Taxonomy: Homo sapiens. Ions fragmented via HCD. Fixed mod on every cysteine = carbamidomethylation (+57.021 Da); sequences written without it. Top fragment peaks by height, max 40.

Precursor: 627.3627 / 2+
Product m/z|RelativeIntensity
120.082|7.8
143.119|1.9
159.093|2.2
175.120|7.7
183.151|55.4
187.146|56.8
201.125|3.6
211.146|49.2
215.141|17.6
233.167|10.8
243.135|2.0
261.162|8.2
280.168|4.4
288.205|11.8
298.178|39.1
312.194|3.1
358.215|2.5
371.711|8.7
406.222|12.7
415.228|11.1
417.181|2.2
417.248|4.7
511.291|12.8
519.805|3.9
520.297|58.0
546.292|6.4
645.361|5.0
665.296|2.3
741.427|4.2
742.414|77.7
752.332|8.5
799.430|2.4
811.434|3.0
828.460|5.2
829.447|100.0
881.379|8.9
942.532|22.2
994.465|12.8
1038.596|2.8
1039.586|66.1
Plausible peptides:
1. TLPLSPVQ(deam)ELR (prob. 99%)
Mods: deamidation on Q8
Formula: C56H96N14O18
Calculated monoisotopic mass: 1252.7027 Da
Error: +6.5 ppm
Organism: Homo sapiens
Precursor neutral mass: 1252.711 Da
Residues whose order the peaks leave open: T1-L2
Identified fragments:
m/z 175.12: y1
m/z 288.21: y2
m/z 417.25: y3
m/z 546.29: y4
m/z 645.36: y5
m/z 742.41: y6
m/z 371.71: y6²⁺
m/z 829.45: y7
m/z 415.23: y7²⁺
m/z 942.53: y8
m/z 1039.59: y9
m/z 520.30: y9²⁺
m/z 215.14: b2
m/z 312.19: b3
m/z 811.43: y7-H2O
m/z 406.22: y7-H2O²⁺
m/z 511.29: y9-H2O²⁺
m/z 187.15: a2
m/z 183.15: internal LP-CO
m/z 201.13: internal LS
m/z 211.15: internal LP
m/z 243.14: internal EL
m/z 280.17: internal PLS-H2O
m/z 298.18: internal PLS